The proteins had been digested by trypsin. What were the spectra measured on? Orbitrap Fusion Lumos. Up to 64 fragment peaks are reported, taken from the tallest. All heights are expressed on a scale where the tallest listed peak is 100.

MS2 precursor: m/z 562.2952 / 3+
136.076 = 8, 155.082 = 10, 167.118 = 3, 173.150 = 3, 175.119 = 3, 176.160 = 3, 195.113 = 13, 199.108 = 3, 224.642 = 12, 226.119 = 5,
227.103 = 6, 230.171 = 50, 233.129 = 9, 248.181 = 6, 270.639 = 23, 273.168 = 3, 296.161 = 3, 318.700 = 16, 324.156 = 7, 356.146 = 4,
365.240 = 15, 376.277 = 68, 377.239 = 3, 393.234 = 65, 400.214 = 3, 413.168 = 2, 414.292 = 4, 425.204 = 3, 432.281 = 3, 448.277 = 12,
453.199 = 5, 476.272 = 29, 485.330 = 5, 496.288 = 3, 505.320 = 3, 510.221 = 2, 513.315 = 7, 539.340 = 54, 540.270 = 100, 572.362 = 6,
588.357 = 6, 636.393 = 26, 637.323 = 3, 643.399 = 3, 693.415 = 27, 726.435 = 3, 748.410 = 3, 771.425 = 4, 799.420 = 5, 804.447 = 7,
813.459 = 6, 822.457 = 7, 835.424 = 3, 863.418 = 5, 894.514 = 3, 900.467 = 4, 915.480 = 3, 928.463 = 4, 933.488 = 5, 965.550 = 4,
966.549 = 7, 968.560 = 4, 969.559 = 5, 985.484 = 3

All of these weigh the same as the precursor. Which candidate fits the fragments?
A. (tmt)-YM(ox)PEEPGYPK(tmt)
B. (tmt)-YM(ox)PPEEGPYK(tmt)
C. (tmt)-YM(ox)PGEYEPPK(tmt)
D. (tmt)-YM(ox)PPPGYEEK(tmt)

B
How many b and y ions match? 7 for A, 10 for B, 4 for C and 5 for D.

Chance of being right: 99%
Peak labels: 136.08 (Imm-Y); 155.08 (int(GP)); 167.12 (int(PP-28)); 195.11 (int(PP)); 199.11 (int(PE-28)); 227.10 (int(PE)); 230.17 (cleaved tag); 318.70 (y3(2+)); 324.16 (int(PPE)); 356.15 (int(PEE)); 365.24 (a1); 376.28 (y1); 393.23 (b1); 413.17 (int(PEEG)); 453.20 (int(PPEE)); 476.27 (b2-64); 510.22 (int(PPEEG)); 539.34 (y2); 540.27 (b2); 636.39 (y3); 637.32 (b3); 693.42 (y4); 799.42 (b5-64); 804.45 (y5-18); 822.46 (y5); 835.42 (a5); 863.42 (b5); 928.46 (b6-64); 933.49 (y6-18); 985.48 (b7-64)
Likely also present: (tmt)-AIASATEGGSVPQIR [z=3] - 175.12 (y1); 414.29 (b2); 485.33 (b3); 513.32 (y4); 572.36 (b4); 643.40 (b5); 813.46 (y8)